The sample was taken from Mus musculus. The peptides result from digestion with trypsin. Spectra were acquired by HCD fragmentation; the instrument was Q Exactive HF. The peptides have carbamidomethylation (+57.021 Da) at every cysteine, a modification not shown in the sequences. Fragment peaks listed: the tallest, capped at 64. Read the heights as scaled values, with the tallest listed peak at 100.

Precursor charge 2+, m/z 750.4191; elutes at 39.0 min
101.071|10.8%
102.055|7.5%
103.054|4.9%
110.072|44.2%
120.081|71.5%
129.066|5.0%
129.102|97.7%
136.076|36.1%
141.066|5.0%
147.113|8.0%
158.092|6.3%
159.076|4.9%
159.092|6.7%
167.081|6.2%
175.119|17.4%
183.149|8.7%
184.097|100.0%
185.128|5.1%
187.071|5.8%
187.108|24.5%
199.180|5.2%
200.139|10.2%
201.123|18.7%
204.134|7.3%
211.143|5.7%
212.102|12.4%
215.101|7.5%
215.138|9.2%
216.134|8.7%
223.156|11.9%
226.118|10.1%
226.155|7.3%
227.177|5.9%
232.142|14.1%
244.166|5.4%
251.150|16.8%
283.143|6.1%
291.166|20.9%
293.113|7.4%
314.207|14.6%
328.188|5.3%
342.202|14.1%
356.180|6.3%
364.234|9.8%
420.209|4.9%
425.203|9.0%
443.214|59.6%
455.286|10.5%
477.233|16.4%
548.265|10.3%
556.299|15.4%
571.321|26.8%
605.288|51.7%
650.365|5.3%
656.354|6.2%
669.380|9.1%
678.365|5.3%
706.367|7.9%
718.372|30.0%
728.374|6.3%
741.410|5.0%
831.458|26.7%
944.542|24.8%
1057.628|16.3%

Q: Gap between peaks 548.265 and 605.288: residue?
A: The match is glycine (G): gap 57.023, residue mass 57.021.

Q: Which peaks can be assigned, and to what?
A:
- 147.113: y1+ +K
- 204.134: y2+ +G
- 291.166: y3+ +S
- 420.209: y4+ +E
- 477.233: y5+ +G
- 548.265: y6+ +A
- 605.288: y7+ +G
- 718.372: y8+ +L
- 831.458: y9+ +L
- 944.542: y10+ +L
- 1057.628: y11+ +L
- 215.101: b2+ +DV
- 443.214: b3+ +K(+100.02)
- 556.299: b4+ +L
- 669.380: b5+ +L
- 129.102: y1-H2O+
- 425.203: b3-H2O+
- 187.108: a2+
- 741.410: parent-H2O++
- 455.286: internal K(+100.02)LL
- 102.055: immonium E

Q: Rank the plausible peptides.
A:
1) DVK(+100.02)LLLLGAGESGK (99%)

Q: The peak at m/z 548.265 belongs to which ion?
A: Peak m/z 548.265 -> y6+: the last 6 residues (AGESGK), charge 1+.